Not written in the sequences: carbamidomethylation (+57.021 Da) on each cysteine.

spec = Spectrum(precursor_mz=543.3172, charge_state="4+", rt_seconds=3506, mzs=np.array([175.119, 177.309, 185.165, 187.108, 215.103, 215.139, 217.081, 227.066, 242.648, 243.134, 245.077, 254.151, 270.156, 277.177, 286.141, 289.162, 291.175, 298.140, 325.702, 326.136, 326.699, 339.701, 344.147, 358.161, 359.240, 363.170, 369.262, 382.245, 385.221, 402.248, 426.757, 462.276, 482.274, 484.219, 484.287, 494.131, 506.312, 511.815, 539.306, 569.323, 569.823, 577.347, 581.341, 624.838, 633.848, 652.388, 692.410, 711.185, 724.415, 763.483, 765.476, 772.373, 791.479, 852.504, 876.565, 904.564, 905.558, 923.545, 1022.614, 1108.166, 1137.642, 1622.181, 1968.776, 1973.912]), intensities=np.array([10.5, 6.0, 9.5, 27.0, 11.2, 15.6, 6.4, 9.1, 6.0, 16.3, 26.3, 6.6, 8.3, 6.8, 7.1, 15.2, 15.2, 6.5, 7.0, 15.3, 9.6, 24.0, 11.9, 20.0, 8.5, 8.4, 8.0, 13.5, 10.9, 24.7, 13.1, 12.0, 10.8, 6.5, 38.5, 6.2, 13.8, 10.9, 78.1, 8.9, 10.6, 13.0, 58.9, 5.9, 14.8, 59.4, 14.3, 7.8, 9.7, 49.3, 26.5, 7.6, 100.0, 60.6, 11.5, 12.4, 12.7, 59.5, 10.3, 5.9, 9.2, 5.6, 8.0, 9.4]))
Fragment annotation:
ion	m/z
y1	175.119
y2	289.162
y3	402.248
y4	539.306
y4++	270.156
y5	652.388
y5++	326.699
y6	765.476
y7	852.504
y7++	426.757
y8	923.545
y8++	462.276
y9	1022.614
y9++	511.815
y10	1137.642
y10++	569.323
y11++	633.848
b3	369.262
b4	484.287
b4++	242.648
b5	581.341
b5++	291.175
b6++	339.701
b7	791.479
b8	904.564
y3-NH3	385.221
y11-H2O++	624.838
a2	185.165
a7	763.483
a8	876.565
internal DV-CO	187.108
internal DV	215.103
internal LE-CO	215.139
internal ED-CO	217.081
internal ED-H2O	227.066
internal LE	243.134
internal ED	245.077
internal DVA	286.141
internal EDV-H2O	326.136
internal EDV	344.147
internal LED	358.161
internal LRDP	482.274
y10++ isotope	569.823
Interpretation: VLRDPPLLEDVASLLHLNR
Match confidence: 0.99
Next best: n/a
Modified residues: none
Molecular formula: C97H164N28O28
Precursor mass error: +5.8 ppm
Matched intensity: 84%
Cleavages seen: 16 of 18
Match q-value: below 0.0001
Protein match: Pappalysin-1 (Pappa, Q8R4K8)
Residues: 885-903

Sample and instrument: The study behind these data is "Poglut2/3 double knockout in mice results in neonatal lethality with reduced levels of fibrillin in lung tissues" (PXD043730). Origin (species): Mus musculus. Cleaved with trypsin. Spectra were recorded on Q Exactive using HCD fragmentation.